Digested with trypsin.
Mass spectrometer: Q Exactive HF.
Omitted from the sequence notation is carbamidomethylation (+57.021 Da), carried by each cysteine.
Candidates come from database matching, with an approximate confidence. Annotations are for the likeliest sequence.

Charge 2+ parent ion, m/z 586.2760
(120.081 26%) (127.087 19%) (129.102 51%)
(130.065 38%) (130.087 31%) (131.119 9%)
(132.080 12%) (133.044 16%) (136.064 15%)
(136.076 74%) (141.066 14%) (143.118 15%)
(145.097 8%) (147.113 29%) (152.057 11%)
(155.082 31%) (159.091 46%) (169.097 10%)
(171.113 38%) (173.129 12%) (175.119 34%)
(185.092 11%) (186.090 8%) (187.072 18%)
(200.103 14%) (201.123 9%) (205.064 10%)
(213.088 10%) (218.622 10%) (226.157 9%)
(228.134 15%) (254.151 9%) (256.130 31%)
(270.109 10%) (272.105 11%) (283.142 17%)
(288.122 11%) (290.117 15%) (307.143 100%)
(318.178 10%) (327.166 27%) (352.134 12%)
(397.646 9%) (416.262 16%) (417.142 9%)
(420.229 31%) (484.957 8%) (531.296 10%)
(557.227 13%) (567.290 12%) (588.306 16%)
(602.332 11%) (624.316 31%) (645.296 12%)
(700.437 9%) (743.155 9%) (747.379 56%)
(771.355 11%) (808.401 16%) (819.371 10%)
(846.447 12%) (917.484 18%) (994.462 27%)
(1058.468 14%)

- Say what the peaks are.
  y1 at 147.113, y2 at 307.143, y3 at 420.229, y5 at 624.316, y6 at 771.355, y9 at 1058.468, b2 at 171.113, y1-H2O at 129.102, y1-NH3 at 130.087, y2-NH3 at 290.117, y7-CH4SO at 808.401, y9-CH4SO at 994.462, a2 at 143.118, internal GET-H2O at 270.109, internal GET at 288.122, internal M(ox)GF at 352.134, immonium F at 120.081, immonium C(cam) at 133.044

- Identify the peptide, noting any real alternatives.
  IGETM(ox)GFICK (near certain)

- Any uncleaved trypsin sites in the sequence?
  Missed cleavages: none.

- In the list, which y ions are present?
  y1, y2, y3, y5, y6 and y9.

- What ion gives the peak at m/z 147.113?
  At m/z 147.113: y1, corresponding to the last residue (K), charge 1+.